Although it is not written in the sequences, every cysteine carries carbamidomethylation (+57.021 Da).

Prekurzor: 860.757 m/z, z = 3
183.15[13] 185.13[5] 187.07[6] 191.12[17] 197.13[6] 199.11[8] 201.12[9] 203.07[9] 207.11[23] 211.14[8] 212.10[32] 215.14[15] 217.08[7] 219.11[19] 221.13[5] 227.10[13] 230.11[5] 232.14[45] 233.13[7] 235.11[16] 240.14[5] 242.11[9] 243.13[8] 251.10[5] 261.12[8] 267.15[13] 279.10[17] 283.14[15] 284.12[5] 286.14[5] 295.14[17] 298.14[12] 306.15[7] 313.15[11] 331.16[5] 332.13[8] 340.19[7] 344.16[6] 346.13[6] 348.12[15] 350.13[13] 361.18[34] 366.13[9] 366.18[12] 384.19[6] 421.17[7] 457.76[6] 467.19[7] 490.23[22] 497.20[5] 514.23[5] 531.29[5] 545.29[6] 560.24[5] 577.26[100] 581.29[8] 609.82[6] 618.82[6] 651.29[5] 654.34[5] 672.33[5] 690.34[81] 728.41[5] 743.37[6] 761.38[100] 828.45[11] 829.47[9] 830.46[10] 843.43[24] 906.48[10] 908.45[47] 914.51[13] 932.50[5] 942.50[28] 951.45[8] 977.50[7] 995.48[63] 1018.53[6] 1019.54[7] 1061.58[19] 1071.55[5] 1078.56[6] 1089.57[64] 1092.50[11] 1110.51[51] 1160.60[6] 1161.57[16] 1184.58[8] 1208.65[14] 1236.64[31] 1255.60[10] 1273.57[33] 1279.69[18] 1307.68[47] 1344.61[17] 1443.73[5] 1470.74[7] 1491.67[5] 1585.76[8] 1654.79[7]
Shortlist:
#1 ASATAGLRDVFFAYDSFAISEEGR	99%
Share of listed intensity explained: 80%
Bond coverage: 17 of 23
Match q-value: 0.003
Protein match: Peptidoglycan-associated protein (pal, A0A0K2GHI3)
Location: 131-154
Observed mass: 2579.249 Da
Termini: one end was not made by the enzyme
Order not fixed by the main ion series: A1-A3, A5-R8, G23-R24
Peak assignments:
mz,ion
185.13,AI internal
187.07,EG internal
191.12,FA-CO internal
201.12,IS internal
203.07,DS internal
207.11,AY-CO internal
212.10,b3-H2O
217.08,SE internal
219.11,FA internal
230.11,b3
232.14,y2
235.11,AY internal
251.10,YD-CO internal
267.15,FF-CO internal
279.10,YD internal
295.14,FF internal
306.15,SFA internal
313.15,b4-H2O
331.16,b4
344.16,y3-NH3
346.13,SEE internal
348.12,YDS-H2O internal
350.13,AYD internal
361.18,y3
366.13,YDS internal
366.18,FFA internal
384.19,b5-H2O
421.17,DSFA internal
490.23,y4
497.20,FAYD internal
545.29,b11 2+
560.24,y5-NH3
577.26,y5
609.82,b12-H2O 2+
618.82,b12 2+
654.34,b13 2+
672.33,y6-H2O
690.34,y6
728.41,b8
743.37,y7-H2O
761.38,y7
843.43,b9
908.45,y8
914.51,a10
942.50,b10
995.48,y9
1061.58,a11
1071.55,b11-H2O
1089.57,b11
1092.50,y10-H2O
1110.51,y10
1208.65,a12
1236.64,b12
1273.57,y11
1279.69,a13
1307.68,b13
1344.61,y12
1470.74,b14
1491.67,y13
1585.76,b15
1654.79,b16-H2O

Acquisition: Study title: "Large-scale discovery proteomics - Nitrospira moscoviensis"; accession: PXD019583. Organism: Nitrospira moscoviensis. Sample details: strain: M-1; genome: NZ_CP011801.1; material: cells; medium: NOB mineral salts medium with nitrite; setting: membrane bioreactor, steady state; extract: membrane protein fraction (DDM solubilised). Digestion: trypsin. The measurements were made on Q Exactive.